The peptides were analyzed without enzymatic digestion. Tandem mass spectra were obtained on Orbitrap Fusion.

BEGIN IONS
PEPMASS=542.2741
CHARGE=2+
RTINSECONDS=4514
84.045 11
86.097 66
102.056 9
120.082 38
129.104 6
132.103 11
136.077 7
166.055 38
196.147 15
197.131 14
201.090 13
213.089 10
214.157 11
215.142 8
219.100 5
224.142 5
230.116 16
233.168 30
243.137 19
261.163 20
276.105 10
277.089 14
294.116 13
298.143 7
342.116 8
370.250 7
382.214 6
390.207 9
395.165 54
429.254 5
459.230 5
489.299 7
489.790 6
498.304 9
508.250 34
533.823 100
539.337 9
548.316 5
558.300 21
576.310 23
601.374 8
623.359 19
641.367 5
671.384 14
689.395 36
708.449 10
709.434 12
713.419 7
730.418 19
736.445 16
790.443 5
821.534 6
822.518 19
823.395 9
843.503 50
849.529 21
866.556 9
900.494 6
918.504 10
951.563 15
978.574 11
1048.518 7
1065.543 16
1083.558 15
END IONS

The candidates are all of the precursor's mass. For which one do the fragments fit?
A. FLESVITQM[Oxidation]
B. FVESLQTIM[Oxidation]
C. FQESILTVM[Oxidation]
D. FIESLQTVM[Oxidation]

A - FLESVITQM[Oxidation].

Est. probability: 99%
Peak identities:
m/z 86.097: L/I immonium
m/z 395.165: y3
m/z 166.055: y1
m/z 120.082: F immonium
m/z 689.395: b6
m/z 508.250: y4
m/z 233.168: a2
m/z 576.310: b5
m/z 558.300: b5-H2O
m/z 261.163: b2
m/z 243.137: internal LE
m/z 230.116: y2-CH4SO
m/z 1083.558: precursor
m/z 671.384: b6-H2O
m/z 277.089: y2-NH3
m/z 197.131: internal IT-H2O
m/z 294.116: y2
m/z 84.045: E-H2O immonium
m/z 276.105: y2-H2O
m/z 918.504: b8
m/z 102.056: E immonium
m/z 390.207: b3
m/z 823.395: y7
m/z 215.142: internal IT
m/z 900.494: b8-H2O
m/z 548.316: a5
m/z 790.443: b7
m/z 459.230: b4-H2O
Probably co-isolated: QLIERILEA/2 at m/z 542.82, with y2 219.100, y5 601.374, y6 730.418, y7 843.503, b7 866.556